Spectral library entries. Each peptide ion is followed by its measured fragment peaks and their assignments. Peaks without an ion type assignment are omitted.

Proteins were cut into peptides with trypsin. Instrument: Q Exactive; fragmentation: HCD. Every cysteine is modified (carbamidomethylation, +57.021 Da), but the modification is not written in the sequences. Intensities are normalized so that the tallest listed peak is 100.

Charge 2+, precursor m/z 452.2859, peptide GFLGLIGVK
1) 120.081 75 [imm(F)]
2) 129.102 12 [y1-H2O]
3) 130.086 9 [y1-NH3]
4) 143.118 4 [internal-LG-CO]
5) 147.112 18 [y1]
6) 171.112 6 [internal-LG]
7) 177.102 100 [a2]
8) 199.180 2 [internal-LI-CO]
9) 205.097 25 [b2]
10) 227.174 1 [internal-LI]
11) 228.170 1 [y2-H2O]
12) 233.165 3 [internal-FL-CO]
13) 246.181 5 [y2]
14) 261.159 1 [internal-FL]
15) 270.180 1 [internal-IGV]
16) 284.196 9 [internal-LGL]
17) 303.202 23 [y3]
18) 318.180 1 [b3]
19) 341.218 11 [internal-GLIG]
20) 375.202 1 [b4]
21) 416.286 12 [y4]
22) 529.371 5 [y5]
23) 586.390 42 [y6]
24) 699.474 27 [y7]
Confidence: 99%

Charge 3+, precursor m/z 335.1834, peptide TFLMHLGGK
1) 104.053 2 [imm(M)]
2) 110.071 13 [imm(H)]
3) 120.081 100 [imm(F)]
4) 129.102 9 [y1-H2O]
5) 130.086 5 [y1-NH3]
6) 147.112 5 [y1]
7) 186.124 2 [y2-H2O]
8) 204.134 3 [y2]
9) 221.128 25 [a2]
10) 223.154 5 [internal-HL-CO]
11) 241.111 1 [internal-MH-CO]
12) 249.124 2 [b2]
13) 251.149 8 [internal-HL]
14) 256.152 8 [y5²⁺]
15) 261.156 12 [y3]
16) 269.106 7 [internal-MH]
17) 321.672 2 [y6²⁺]
18) 374.238 11 [y4]
19) 378.213 1 [y7²⁺]
20) 382.189 7 [internal-LMH]
21) 511.298 8 [y5]
22) 642.337 5 [y6]
Confidence: 99%

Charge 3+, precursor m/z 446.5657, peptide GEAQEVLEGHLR
1) 101.071 14 [imm(Q)]
2) 102.055 33 [imm(E)]
3) 110.071 31 [imm(H)]
4) 158.092 11 [y1-NH3]
5) 159.076 100 [a2]
6) 175.119 81 [y1]
7) 187.071 97 [b2]
8) 230.113 10 [a3]
9) 240.097 13 [b3-H2O]
10) 258.108 23 [b3]
11) 288.201 23 [y2]
12) 329.145 18 [internal-EAQ]
13) 362.708 30 [y6²⁺]
14) 412.243 9 [y7²⁺]
15) 467.755 13 [y8-H2O²⁺]
16) 482.283 80 [y4]
17) 531.788 18 [y9-H2O²⁺]
18) 532.279 14 [y9-NH3²⁺]
19) 611.324 60 [y5]
20) 724.410 61 [y6]
21) 823.476 21 [y7]
22) 952.513 27 [y8]
Confidence: 99%

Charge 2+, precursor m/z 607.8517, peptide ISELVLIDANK
1) 102.055 39 [imm(E)]
2) 129.102 65 [y1-H2O]
3) 130.086 14 [y1-NH3]
4) 147.113 33 [y1]
5) 173.128 100 [a2]
6) 183.112 76 [b2-H2O]
7) 185.164 40 [internal-LV-CO]
8) 187.071 10 [internal-DA]
9) 189.086 14 [internal-SE-CO]
10) 199.070 19 [internal-SE-H2O]
11) 199.179 21 [internal-LI-CO]
12) 201.123 85 [b2]
13) 213.159 39 [internal-LV]
14) 215.139 32 [internal-EL-CO]
15) 217.081 54 [internal-SE]
16) 227.174 15 [internal-LI]
17) 229.117 19 [internal-ID]
18) 243.132 30 [internal-EL]
19) 244.128 16 [y2-NH3]
20) 261.154 41 [y2]
21) 312.154 89 [b3-H2O]
22) 324.190 11 [internal-ELV-H2O]
23) 326.242 12 [internal-LVL]
24) 330.164 98 [b3]
25) 332.192 45 [y3]
26) 342.201 36 [internal-ELV]
27) 429.235 24 [internal-SELV]
28) 443.245 18 [b4]
29) 447.218 67 [y4]
30) 542.310 11 [b5]
31) 560.301 46 [y5]
32) 673.385 74 [y6]
33) 772.452 44 [y7]
34) 885.539 23 [y8]
35) 1014.569 11 [y9]
36) 1015.568 11 [y9 isotope]
37) 1101.599 15 [y10]
Confidence: 99%

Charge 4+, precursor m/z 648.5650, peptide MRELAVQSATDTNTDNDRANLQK
1) 101.071 40 [imm(Q)]
2) 129.102 35 [y1-H2O]
3) 130.086 18 [y1-NH3]
4) 131.081 13 [internal-SA-CO]
5) 147.112 25 [y1]
6) 159.076 13 [internal-SA]
7) 189.087 6 [internal-TD-CO]
8) 198.087 19 [internal-QS-H2O]
9) 199.071 9 [internal-TD-H2O]
10) 216.097 14 [internal-QS]
11) 217.080 15 [internal-TD]
12) 228.133 9 [internal-VQ]
13) 257.158 15 [y2-H2O]
14) 258.144 22 [y2-NH3]
15) 271.120 6 [b2-NH3]
16) 275.169 8 [y2]
17) 288.148 12 [b2]
18) 449.230 8 [b8-H2O²⁺]
19) 530.270 16 [b4]
20) 573.312 23 [a5]
21) 601.310 100 [b5]
22) 644.814 6 [y11²⁺]
23) 672.381 33 [a6]
24) 695.338 15 [y12²⁺]
25) 700.379 57 [b6]
26) 729.431 7 [y6]
27) 752.843 14 [y13²⁺]
28) 794.861 10 [y14-NH3²⁺]
29) 803.372 22 [y14²⁺]
30) 828.437 18 [b7]
31) 829.878 5 [y15-H2O²⁺]
32) 830.390 7 [y15-NH3²⁺]
33) 838.880 9 [y15²⁺]
34) 873.403 7 [y16-H2O²⁺]
35) 873.886 6 [y16-NH3²⁺]
36) 882.403 16 [y16²⁺]
37) 882.907 21 [y16²⁺ isotope]
38) 897.445 9 [b8-H2O]
39) 958.501 7 [y8]
40) 1073.532 8 [y9]
Confidence: 99%